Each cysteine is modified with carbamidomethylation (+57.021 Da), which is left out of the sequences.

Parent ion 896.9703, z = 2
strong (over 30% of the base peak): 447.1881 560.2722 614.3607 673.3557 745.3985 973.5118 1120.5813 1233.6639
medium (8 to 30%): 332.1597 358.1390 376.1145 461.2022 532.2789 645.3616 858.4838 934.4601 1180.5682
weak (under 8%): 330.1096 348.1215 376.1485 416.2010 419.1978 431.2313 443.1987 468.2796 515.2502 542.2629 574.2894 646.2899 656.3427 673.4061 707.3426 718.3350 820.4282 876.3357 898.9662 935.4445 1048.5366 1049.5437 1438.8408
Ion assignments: 614.3607 = y5; 745.3985 = y6 +M; 858.4838 = y7 +L; 973.5118 = y8 +D; 1120.5813 = y9 +F; 1233.6639 = y10 +L; 376.1485 = b3 +VEM[+15.9949]; 447.1881 = b4 +A; 560.2722 = b5 +I; 673.3557 = b6 +L; 820.4282 = b7 +F; 935.4445 = b8 +D; 1048.5366 = b9 +L; 358.1390 = b3-H2O; 542.2629 = b5-H2O; 419.1978 = a4; 532.2789 = a5; 645.3616 = a6; 330.1096 = int. EM[+15.9949]A-H2O; 348.1215 = int. EM[+15.9949]A; 461.2022 = int. EM[+15.9949]AI; 1049.5437 = b9 isotope
Top candidate: VEM[+15.9949]AILFDLMPTQIR (99%)
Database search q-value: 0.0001
Precursor neutral mass: 1791.926 Da
Order taken from the database: V1-M3, P11-R15

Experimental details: Protein digestion was performed with trypsin. The peptides were measured on timsTOF Pro.